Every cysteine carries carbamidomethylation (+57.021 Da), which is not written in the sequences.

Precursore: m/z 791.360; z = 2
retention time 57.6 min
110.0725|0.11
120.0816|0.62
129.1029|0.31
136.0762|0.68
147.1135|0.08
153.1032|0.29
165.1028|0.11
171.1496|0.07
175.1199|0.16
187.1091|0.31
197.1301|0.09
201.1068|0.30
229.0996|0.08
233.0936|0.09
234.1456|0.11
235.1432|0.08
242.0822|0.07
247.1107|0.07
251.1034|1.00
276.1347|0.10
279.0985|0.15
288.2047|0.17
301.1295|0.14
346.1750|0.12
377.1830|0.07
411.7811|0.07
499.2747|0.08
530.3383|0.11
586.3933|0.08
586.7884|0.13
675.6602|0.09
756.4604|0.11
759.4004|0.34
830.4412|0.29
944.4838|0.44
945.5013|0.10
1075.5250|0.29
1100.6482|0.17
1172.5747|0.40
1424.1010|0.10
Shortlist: {"DYMPMNANDLQ(deam)LR": "very likely", "DYMPMNAN(deam)DLQLR": "long shot"}
The site of the modification is ambiguous.
Explained intensity: 54%; Bonds covered: 8 of 12; Taxon: Homo sapiens; Residues whose order the peaks leave open: D1-Y2, N8-Q11
Ion assignments (best match):
| m/z | ion |
|---|---|
| 251.10 | a2 |
| 136.08 | imm(Y) |
| 944.48 | y8 |
| 1172.57 | y10 |
| 759.40 | y6 |
| 201.11 | int(MP-28) |
| 1075.53 | y9 |
| 830.44 | y7 |
| 288.20 | y2 |
| 175.12 | y1 |
| 279.10 | b2 |
| 586.79 | y10(2+) |
| 229.10 | int(MP) |

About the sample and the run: The material is from Homo sapiens. Fragmentation used: HCD.